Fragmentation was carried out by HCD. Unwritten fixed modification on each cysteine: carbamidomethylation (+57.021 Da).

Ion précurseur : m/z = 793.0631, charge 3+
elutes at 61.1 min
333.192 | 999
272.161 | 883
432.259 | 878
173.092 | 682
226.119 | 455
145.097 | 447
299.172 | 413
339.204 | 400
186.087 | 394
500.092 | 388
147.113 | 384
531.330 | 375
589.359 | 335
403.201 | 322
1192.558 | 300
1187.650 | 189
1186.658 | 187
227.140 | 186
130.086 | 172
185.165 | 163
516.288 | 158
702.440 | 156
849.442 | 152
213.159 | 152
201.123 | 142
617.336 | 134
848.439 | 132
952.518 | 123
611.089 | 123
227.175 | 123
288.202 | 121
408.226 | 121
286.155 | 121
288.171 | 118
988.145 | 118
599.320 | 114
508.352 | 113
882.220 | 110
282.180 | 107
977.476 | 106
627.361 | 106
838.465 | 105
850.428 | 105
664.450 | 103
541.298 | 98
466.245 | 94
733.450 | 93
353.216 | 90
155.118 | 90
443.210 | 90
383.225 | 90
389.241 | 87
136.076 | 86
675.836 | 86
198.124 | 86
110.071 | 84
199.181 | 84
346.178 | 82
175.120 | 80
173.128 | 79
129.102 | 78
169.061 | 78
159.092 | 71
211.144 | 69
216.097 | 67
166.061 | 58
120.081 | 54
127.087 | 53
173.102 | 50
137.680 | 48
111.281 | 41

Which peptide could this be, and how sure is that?
TAVMITPLASAETNEDMAVVWK
Posterior probability: 99%
Runners-up: n/a

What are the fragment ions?
129.102 (y(1)-H2O), 130.086 (y(1)-NH3), 145.097 (a(2)), 147.113 (y(1)), 159.092 (imm. W), 173.092 (b(2)), 211.144 (internal PL), 216.097 (internal TN), 272.161 (b(3)), 282.180 (internal PLA), 286.155 (internal VW), 333.192 (y(2)), 346.178 (internal MIT), 403.201 (b(4)), 432.259 (y(3)), 516.288 (b(5)), 531.330 (y(4)), 599.320 (b(6)-H2O), 617.336 (b(6)), 848.439 (y(7)), 977.476 (y(8)), 1192.558 (y(10))